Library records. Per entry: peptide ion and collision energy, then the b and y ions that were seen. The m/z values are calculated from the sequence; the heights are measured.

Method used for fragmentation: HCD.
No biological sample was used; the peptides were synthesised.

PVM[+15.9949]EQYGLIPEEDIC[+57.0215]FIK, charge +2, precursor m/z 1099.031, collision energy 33
147.113(525) y(1)
197.128(475) b(2)
260.197(291) y(2)
344.164(999) b(3)
473.206(413) b(4)
601.265(302) b(5)
821.350(230) b(7)
934.434(290) b(8)
1150.545(244) y(9)

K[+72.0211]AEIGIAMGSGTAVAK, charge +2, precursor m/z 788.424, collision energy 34
147.113(195) y(1)
218.150(98) y(2)
272.160(577) b(2)
317.218(79) y(3)
388.255(100) y(4)
401.203(999) b(3)
472.250(14) b(9)²⁺
489.303(43) y(5)
514.287(45) b(4)
544.276(29) b(11)²⁺
546.325(74) y(6)
571.309(87) b(5)
633.357(65) y(7)
690.378(235) y(8)
755.430(36) b(7)
821.419(244) y(9)
892.456(512) y(10)
1005.540(103) y(11)
1062.561(691) y(12)
1175.645(248) y(13)
1304.688(152) y(14)
1375.725(83) y(15)

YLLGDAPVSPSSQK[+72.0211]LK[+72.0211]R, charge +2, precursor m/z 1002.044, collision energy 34
175.119(207) y(1)
277.155(261) b(2)
375.235(61) y(2)
390.239(36) b(3)
488.319(44) y(3)
544.309(34) y(8)²⁺
685.886(34) y(11)²⁺
688.435(43) y(4)
903.526(48) y(6)
990.558(66) y(7)
1087.611(586) y(8)
1174.643(412) y(9)
1273.711(104) y(10)
1370.764(999) y(11)
1441.801(161) y(12)
1556.828(62) y(13)
1613.849(128) y(14)
1726.933(39) y(15)